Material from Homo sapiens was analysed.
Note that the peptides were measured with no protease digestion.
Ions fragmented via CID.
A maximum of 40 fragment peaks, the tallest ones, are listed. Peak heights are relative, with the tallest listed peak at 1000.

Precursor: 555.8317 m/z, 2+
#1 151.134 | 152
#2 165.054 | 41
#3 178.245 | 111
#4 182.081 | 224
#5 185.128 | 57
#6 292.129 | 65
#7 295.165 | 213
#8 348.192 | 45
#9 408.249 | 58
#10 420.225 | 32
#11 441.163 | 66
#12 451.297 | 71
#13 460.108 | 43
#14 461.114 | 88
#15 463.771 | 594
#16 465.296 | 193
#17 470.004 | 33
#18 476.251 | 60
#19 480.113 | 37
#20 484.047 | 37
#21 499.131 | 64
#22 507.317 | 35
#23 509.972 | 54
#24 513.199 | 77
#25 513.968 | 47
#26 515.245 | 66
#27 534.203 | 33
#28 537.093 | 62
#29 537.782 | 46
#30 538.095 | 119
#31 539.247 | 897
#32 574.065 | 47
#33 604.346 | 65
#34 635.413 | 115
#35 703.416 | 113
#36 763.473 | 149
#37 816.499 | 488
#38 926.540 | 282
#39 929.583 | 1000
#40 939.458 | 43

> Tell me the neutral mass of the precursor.
In daltons, 1109.649, from (m/z − 1.00728) × 2.

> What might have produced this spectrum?
#1 ALYQKVLLY	0.99

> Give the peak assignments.
182.081 = y1 | 185.128 = b2 | 292.129 = internal-YQ | 295.165 = y2 | 348.192 = b3 | 408.249 = y3 | 420.225 = internal-YQK | 463.771 = y7 2+ | 465.296 = b8 2+ | 476.251 = b4 | 507.317 = y4 | 604.346 = b5 | 635.413 = y5 | 703.416 = b6 | 763.473 = y6 | 816.499 = b7 | 926.540 = y7 | 929.583 = b8

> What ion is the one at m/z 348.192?
That's b3 at m/z 348.192, in other words the first 3 residues (ALY), charge 1+.

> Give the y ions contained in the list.
y1, y2, y3, y4, y5, y6 and y7.